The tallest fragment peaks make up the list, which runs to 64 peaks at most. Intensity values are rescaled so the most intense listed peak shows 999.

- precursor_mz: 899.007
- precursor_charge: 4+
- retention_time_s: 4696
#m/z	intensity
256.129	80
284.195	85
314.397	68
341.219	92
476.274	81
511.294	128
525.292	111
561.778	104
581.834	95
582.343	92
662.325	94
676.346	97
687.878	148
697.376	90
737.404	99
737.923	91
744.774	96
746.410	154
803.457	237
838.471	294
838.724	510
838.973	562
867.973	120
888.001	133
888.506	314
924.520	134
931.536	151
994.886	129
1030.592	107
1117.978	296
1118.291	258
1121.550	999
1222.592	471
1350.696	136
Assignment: ELPSALKSALSGHLETVILGLLKTPAQYDASELK
Reliability: 60%
Observed mass: 3591.999 Da
Identified fragments:
256.129 → internal-PSA
284.195 → internal-ILG
476.274 → y4
662.325 → y6
838.471 → y32(4+)
838.724 → y32(4+) iso1
838.973 → y32(4+) iso2
994.886 → y28(3+)
1030.592 → y19(2+)
1121.550 → y10
1222.592 → y11
1350.696 → y12

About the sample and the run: Source organism: Mus musculus. The sample was digested using trypsin. Measured on Q Exactive.